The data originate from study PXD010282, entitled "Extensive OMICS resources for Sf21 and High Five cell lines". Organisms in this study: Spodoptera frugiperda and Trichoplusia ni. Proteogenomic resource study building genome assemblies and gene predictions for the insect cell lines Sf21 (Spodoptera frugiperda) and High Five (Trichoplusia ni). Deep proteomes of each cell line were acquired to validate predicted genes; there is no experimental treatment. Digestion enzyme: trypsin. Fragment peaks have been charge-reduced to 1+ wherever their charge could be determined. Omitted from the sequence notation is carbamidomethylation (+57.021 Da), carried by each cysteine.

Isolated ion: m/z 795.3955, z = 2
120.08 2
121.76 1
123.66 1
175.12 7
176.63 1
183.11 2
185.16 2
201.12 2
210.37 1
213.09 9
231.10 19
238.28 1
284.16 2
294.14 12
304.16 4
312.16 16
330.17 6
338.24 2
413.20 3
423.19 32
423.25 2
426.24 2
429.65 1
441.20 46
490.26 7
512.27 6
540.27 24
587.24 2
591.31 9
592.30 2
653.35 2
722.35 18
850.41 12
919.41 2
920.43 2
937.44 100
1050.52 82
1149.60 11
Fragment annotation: 175.12 (y1) | 304.16 (y2) | 490.26 (y4) | 591.31 (y5) | 722.35 (y6) | 850.41 (y7) | 937.44 (y8) | 1050.52 (y9) | 1149.60 (y10) | 312.16 (b3) | 441.20 (b4) | 540.27 (b5) | 653.35 (b6) | 294.14 (b3-H2O) | 423.19 (b4-H2O) | 183.11 (a2) | 284.16 (a3) | 413.20 (a4) | 512.27 (a5) | 201.12 (VT internal) | 213.09 (TE-H2O internal) | 231.10 (TE internal) | 330.17 (VTE internal)
Candidates, best first:
#1 [Gln->pyro-Glu]-QVTEVISQMTSVER (high)
Mods: cyclisation to pyroglutamate on the N-terminus
Formula: C66H112N18O25S
Calculated mass: 1588.7767 Da
Precursor mass error: -0.1 ppm
Explained intensity: 95%
From protein: Probable multidrug resistance-associated protein lethal(2)03659 (LOC113493522, A0A7E5VGA4)
Order not shown by the fragments: Q1-T3, S11-V12